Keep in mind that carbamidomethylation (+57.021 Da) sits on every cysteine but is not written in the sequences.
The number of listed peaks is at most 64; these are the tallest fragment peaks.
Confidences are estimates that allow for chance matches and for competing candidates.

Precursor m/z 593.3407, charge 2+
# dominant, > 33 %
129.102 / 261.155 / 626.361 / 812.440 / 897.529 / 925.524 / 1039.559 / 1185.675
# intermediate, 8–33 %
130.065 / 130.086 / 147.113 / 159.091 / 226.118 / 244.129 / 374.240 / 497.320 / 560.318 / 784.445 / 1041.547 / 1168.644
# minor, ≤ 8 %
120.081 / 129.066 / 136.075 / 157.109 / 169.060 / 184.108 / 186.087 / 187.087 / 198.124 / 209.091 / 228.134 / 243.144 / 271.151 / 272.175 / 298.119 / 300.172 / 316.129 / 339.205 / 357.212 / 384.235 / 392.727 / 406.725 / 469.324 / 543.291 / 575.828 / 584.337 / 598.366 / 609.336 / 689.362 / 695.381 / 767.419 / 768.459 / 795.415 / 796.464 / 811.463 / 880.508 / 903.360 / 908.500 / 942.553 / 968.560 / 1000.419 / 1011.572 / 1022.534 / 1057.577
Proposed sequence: RNLIEWLNK (80%) / RNLLEWLNK (20%)
The sequence fits with Ile and with Leu.
Observed mass: 1184.667 Da
Explained peaks under the best match: 1185.68 (p), 626.36 (b5), 812.44 (b6), 897.53 (a7), 925.52 (b7), 261.16 (y2), 129.10 (y1-H2O), 1039.56 (b8), 159.09 (imm W), 147.11 (y1), 244.13 (y2-NH3), 784.45 (a6), 497.32 (b4), 130.09 (y1-NH3), 374.24 (y3), 560.32 (y4), 1011.57 (a8), 598.37 (a5), 609.34 (b5-NH3), 469.32 (a4), 384.24 (b3), 795.42 (b6-NH3), 1022.53 (b8-NH3), 908.50 (b7-NH3), 243.14 (y2-H2O), 228.13 (internal NL), 689.36 (y5), 272.18 (internal WL-CO), 298.12 (internal EW-H2O), 357.21 (y3-NH3), 300.17 (internal WL), 406.73 (b6^2), 584.34 (p-H2O^2), 316.13 (internal EW), 543.29 (y4-NH3), 271.15 (b2)

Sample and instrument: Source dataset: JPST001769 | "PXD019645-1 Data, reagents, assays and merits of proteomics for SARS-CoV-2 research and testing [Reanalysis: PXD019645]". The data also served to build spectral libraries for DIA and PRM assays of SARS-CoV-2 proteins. Digestion of the proteins employed trypsin. The instrument in this experiment was Orbitrap Fusion Lumos.